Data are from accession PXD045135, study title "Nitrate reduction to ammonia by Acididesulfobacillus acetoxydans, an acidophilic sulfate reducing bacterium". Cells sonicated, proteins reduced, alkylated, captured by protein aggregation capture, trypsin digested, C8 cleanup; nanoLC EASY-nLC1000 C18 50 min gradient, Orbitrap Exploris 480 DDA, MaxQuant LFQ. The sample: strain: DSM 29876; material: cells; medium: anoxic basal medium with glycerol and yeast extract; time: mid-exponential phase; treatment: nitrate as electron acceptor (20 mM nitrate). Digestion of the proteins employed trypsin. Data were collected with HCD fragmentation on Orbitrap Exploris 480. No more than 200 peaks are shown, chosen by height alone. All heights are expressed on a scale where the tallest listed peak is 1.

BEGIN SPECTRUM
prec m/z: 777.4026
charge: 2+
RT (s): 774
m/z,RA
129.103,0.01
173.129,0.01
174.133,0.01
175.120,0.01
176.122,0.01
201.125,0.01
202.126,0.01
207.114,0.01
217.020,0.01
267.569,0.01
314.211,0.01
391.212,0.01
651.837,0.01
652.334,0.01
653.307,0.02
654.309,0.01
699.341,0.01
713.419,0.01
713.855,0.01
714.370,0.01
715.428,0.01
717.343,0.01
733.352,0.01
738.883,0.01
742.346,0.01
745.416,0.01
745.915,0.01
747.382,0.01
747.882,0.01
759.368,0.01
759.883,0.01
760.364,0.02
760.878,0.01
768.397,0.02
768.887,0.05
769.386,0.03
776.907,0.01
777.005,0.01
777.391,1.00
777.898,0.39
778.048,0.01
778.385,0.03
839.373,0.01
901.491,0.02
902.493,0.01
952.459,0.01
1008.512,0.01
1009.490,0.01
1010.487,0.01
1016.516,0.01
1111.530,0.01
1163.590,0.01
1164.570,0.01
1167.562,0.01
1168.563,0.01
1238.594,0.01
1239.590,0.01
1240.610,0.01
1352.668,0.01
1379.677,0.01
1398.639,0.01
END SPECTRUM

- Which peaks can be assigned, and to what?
  y1 +R: 175.12
y6: 715.43
y8 +GE: 901.49
y9 +D: 1016.52
y10 +F: 1163.59
b3 +AYR: 391.21
b5 +FD: 653.31
b7 +GE: 839.37
b8 +L: 952.46
b12: 1379.68
y11-NH3 2+: 651.84
a2: 207.11
prec-H2O 2+: 768.40
prec-NH3 2+: 768.89
y1 13C: 176.12
y11-NH3 2+ 13C: 652.33
b5 13C: 654.31
prec-NH3 2+ 13C: 769.39
y8 13C: 902.49

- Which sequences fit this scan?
  * AYRFDGELNKANR [secure]

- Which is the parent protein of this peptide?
  PrkA serine protein kinase C-terminal domain (DEACI_1900, A0A8S0XBH5), residues 236 to 248.

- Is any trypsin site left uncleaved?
  Number missed: 2, directly after R3 and K10.